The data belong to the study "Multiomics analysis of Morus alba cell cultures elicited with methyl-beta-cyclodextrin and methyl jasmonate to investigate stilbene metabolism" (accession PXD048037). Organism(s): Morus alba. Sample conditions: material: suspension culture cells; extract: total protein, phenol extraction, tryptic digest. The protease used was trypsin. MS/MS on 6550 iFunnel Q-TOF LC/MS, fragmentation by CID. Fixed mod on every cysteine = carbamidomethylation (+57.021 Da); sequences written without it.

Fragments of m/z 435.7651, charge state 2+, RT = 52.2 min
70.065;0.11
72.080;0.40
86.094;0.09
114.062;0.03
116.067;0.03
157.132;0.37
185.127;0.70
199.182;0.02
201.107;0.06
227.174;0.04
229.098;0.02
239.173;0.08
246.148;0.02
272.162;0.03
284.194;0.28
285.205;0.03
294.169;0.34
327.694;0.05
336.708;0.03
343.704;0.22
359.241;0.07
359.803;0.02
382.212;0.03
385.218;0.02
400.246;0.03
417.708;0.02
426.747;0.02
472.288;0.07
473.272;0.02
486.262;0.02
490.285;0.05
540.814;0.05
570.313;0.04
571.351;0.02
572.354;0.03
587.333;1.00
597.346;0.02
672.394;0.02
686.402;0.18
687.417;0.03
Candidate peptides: {"ALVPMIAR": "almost certain, 98%"}
Theoretical neutral mass: 869.5157 Da; Error: -0.1 ppm; Explained intensity: 82%; Backbone bonds with an ion: 5 of 7; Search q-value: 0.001; Neutral mass: 869.516 Da; Order not fixed by the main ion series: I6-R8
Assigned peaks:
587.33 y5
185.13 b2
72.08 imm(V)
157.13 a2
294.17 y5 2+
284.19 b3
343.70 y6 2+
686.40 y6
70.07 imm(P)
86.09 imm(L/I)
359.24 y3
490.29 y4
570.31 y5-NH3
400.25 y7 2+